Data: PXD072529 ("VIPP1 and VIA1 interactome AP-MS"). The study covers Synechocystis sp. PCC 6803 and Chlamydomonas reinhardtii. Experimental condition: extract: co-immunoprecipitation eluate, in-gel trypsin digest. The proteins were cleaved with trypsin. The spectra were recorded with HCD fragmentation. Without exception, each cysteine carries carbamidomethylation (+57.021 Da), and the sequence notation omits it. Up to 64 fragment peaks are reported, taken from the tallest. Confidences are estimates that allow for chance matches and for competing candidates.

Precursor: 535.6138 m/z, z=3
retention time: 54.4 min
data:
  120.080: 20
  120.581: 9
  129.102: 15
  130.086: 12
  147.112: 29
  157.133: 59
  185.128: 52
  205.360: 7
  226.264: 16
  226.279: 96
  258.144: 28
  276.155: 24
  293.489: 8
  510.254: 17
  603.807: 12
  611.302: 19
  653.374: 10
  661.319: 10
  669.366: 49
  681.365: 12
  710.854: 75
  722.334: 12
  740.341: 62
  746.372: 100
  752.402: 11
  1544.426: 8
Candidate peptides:
#1 IAVDRNPVETSFEK (high, 99%)
Modified residues: none | Theoretical neutral mass: 1603.8206 Da | Precursor error: -0.6 ppm | Matched intensity: 77% | Cleavages seen: 10 of 13 | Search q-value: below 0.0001 | From protein: Photosystem I P700 chlorophyll a apoprotein A1 (psaA, P12154) | Location: 15-28 | Taxon: Chlamydomonas reinhardtii | Neutral mass: 1603.820 Da | Order taken from the database: R5-N6, P7-V8, S11-F12
Annotated peaks: 746.372 [y_13++], 710.854 [y_12++], 740.341 [y_6], 157.133 [a_2], 185.128 [b_2], 669.366 [b_6], 147.112 [y_1], 258.144 [y_2-H2O], 276.155 [y_2], 120.080 [F immonium], 611.302 [y_5], 510.254 [y_4], 129.102 [y_1-H2O], 603.807 [y_10++], 722.334 [y_6-H2O], 130.086 [y_1-NH3], 661.319 [y_11++]